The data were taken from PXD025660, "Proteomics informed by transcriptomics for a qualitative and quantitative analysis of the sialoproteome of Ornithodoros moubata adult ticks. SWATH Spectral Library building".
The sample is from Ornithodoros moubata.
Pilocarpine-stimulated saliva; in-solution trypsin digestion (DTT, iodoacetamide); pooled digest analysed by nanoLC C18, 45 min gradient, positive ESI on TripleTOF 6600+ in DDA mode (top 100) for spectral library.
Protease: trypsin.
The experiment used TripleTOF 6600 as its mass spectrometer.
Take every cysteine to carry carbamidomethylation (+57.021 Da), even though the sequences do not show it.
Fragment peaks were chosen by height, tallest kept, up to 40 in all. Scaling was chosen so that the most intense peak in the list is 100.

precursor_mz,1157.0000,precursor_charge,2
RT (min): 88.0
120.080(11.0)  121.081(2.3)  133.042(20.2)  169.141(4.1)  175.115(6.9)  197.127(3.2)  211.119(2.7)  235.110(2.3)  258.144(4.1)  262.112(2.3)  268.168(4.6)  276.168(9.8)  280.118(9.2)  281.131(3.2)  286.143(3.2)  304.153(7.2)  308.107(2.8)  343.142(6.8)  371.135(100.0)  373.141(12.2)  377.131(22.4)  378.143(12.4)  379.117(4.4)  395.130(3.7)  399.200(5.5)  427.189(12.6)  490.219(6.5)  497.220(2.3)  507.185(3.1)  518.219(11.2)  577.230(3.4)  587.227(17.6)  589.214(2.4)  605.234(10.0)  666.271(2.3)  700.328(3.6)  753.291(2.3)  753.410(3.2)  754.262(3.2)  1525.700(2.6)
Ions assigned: 175.115 (y1+), 276.168 (y2+), 666.271 (y5+), 753.291 (y6+), 371.135 (b3+), 518.219 (b4+), 605.234 (b5+), 258.144 (y2-H2O+), 587.227 (b5-H2O+), 700.328 (b6-H2O+), 343.142 (a3+), 577.230 (a5+), 197.127 (internal-PV), 235.110 (internal-FS), 268.168 (internal-APV), 308.107 (internal-CF), 395.130 (internal-CFS), 120.080 (imm(F)), 133.042 (imm(C(cam))), 121.081 (imm(F) iso1)
Candidates, best first:
* (pyro)-QVCFSIAPVAQCSESCTETR (probable)
Modifications: cyclisation to pyroglutamate on the N-terminus | Chemical formula: C94H149N27O35S3 | Theoretical neutral mass: 2311.9872 Da | Precursor mass error: -0.7 ppm | Backbone bonds with an ion: 7 of 19 | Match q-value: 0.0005 | Protein: Vitellogenin-1 (A0A1Z5LIL2) | Position in protein: 1173-1192 | Order not shown by the fragments: Q1-C3, I6-E14, C16-E18